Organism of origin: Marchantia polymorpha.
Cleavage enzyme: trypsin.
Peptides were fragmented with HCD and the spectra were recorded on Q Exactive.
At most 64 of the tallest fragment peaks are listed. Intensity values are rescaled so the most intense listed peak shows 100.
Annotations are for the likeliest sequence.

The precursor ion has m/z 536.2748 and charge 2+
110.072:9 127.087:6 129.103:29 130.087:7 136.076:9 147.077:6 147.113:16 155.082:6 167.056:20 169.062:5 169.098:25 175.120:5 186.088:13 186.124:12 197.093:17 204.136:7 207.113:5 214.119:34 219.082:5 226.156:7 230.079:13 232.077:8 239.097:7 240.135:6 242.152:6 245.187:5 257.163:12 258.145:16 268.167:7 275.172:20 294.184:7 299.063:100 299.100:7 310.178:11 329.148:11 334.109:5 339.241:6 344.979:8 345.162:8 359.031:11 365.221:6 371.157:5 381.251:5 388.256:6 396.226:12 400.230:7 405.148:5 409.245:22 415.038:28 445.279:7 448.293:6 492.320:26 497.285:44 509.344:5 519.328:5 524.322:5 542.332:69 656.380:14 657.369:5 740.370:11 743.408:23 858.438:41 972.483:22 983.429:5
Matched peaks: 147.113 is y1 +K; 275.172 is y2 +Q; 388.256 is y3 +I; 445.279 is y4 +G; 542.332 is y5 +P; 656.380 is y6 +N; 743.408 is y7 +S; 858.438 is y8 +D; 972.483 is y9 +N; 214.119 is b2 +VN; 329.148 is b3 +D; 129.103 is y1-H2O; 130.087 is y1-NH3; 257.163 is y2-H2O; 258.145 is y2-NH3; 197.093 is b2-NH3; 186.124 is a2; 268.167 is internal-PGI; 396.226 is internal-PGIQ
Likeliest peptide: VNDSNPGIQK, probability 99%
Modified residues: none
Formula: C44H74N14O17
Calculated mass: 1070.5356 Da
Mass error: -0.6 ppm
Share of listed intensity explained: 41%
Bonds covered: 9 of 9
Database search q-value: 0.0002